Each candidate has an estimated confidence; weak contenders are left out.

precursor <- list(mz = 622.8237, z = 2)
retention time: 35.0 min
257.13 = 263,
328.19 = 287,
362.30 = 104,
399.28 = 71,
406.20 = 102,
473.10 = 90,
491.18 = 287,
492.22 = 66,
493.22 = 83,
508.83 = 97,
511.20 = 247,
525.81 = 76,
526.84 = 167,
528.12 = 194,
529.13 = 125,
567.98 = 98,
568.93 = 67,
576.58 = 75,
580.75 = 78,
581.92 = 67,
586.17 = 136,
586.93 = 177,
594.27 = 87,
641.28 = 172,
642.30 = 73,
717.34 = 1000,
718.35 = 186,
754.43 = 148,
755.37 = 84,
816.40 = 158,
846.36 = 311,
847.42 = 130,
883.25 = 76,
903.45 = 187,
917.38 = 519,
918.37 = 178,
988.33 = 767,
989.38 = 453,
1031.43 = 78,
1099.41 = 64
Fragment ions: b2 (257.13) | b3 (328.19) | y3 (362.30) | b4 (399.28) | y4-H2O (473.10) | y4 (491.18) | y4 isotope (492.22) | b5-NH3 (511.20) | b5 (528.12) | y5-H2O (586.17) | b6 (641.28) | b6 isotope (642.30) | y6 (717.34) | y6 isotope (718.35) | b7 (754.43) | b7 isotope (755.37) | y7 (846.36) | y7 isotope (847.42) | b8 (883.25) | y8 (917.38) | y8 isotope (918.37) | y9 (988.33) | y9 isotope (989.38) | y10-NH3 (1099.41)
ID: (cam)-AQAAEIIEQSK
Confidence in the match: likely, 70%
Neutral mass: 1243.633 Da

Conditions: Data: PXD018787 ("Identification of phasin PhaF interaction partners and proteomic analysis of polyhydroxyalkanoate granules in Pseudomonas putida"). Material from Pseudomonas putida KT2440 was analysed. The sample: strain: KT2440; material: PHA granules; medium: M63 nitrogen-limited minimal medium with 15 mM sodium octanoate; time: 24 hours; extract: glycerol gradient granule isolation. The protease used was trypsin. Recorded with CID fragmentation (instrument: LTQ Orbitrap Velos). Fragment m/z values are accurate only to about 0.5.